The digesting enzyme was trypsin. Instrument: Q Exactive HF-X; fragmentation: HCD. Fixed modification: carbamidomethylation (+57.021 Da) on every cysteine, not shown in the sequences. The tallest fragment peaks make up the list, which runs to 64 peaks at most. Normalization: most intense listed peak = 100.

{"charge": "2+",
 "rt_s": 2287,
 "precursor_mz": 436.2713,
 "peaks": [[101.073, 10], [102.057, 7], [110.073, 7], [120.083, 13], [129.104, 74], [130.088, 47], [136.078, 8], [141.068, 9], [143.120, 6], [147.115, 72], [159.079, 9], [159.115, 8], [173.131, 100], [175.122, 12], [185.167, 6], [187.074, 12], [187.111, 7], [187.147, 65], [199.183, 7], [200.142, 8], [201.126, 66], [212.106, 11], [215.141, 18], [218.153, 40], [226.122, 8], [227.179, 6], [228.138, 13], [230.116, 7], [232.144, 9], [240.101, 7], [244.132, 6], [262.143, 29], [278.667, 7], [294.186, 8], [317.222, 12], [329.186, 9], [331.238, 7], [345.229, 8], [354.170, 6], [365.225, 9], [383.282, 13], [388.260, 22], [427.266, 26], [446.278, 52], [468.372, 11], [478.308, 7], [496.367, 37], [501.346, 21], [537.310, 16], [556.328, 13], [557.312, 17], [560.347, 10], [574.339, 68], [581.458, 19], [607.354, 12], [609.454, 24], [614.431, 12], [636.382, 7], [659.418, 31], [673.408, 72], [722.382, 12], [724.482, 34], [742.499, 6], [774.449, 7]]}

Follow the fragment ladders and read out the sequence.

The neutral mass is 870.528 Da for the 2+ precursor at m/z 436.2713.

The y series goes from the C-terminus, and its starting value is water plus a proton (19.018):
y1 147.115: +128.097 = K
y2 218.153: +71.038 = A
y3 317.222: +99.069 = V
y4 388.260: +71.038 = A
y5 501.346: +113.086 = L/I
y6 614.431: +113.085 = L/I
Spacing between the final y ion and MH+: 257.10 = a gap (could be A + W, or E + Q, in either order)

Sequence with mass gaps: <257.10>LLAVAK. I and L are not distinguished.

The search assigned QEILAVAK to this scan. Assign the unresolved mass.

QE weighs 257.101, for the gap of 257.10.
Peptide mass: 870.517 Da (calculated).

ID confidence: firm, 99%
Ions assigned:
mz,ion
101.073,a1
102.057,imm(E)
129.104,y1-H2O
130.088,y1-NH3
147.115,y1
200.142,y2-H2O
201.126,y2-NH3
218.153,y2
230.116,a2
240.101,b2-H2O
317.222,y3
354.170,b3-NH3
388.260,y4
427.266,parent-H2O++
501.346,y5
537.310,b5-H2O
614.431,y6
636.382,b6-H2O
Likely co-fragmented peptide: SLVQTIGR (2+, m/z 437.27): y1 175.122, y2 232.144, y3 345.229, y4 446.278, y5 574.339, y6 673.408